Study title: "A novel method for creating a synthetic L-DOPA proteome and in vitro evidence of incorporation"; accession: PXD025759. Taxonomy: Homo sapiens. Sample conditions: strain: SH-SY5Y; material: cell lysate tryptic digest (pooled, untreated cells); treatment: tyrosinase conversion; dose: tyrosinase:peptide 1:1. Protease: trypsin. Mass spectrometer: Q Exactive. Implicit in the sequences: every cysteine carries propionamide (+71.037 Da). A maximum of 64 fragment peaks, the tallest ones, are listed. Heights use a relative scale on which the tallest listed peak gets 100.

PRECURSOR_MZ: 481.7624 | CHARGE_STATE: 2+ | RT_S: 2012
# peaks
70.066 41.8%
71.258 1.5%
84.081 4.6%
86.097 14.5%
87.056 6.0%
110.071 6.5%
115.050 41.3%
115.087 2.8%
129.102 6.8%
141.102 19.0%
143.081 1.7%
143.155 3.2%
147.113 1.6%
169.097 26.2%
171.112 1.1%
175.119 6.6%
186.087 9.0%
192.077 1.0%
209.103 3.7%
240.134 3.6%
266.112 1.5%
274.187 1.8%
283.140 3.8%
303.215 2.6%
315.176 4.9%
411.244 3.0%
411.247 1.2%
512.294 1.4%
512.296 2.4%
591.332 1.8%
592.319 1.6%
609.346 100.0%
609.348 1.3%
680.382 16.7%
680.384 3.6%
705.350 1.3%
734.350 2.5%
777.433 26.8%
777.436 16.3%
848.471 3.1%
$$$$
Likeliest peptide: [+43.0058]-AAPAPTHVR
Confidence: good, 85%
Could also be: none close
PTMs: carbamylation on the N-terminus
Mass error: +0.9 ppm
Matched intensity: 74%
Bond coverage: 8 of 8
From protein: Neurosecretory protein VGF (VGF, O15240)
Protein positions: 496-504
Taxon: Homo sapiens
Precursor neutral mass: 961.510 Da
Annotated peaks: imm(P) (70.066), a1 (87.056), imm(H) (110.071), b1 (115.050), internal AP-CO (141.102), internal AP (169.097), y1 (175.119), b2 (186.087), internal APA (240.134), y2 (274.187), b3 (283.140), y3 (411.247), y4 (512.294), y5-H2O (591.332), y5-NH3 (592.319), y5 (609.346), y6 (680.384), y7 (777.436), y8 (848.471)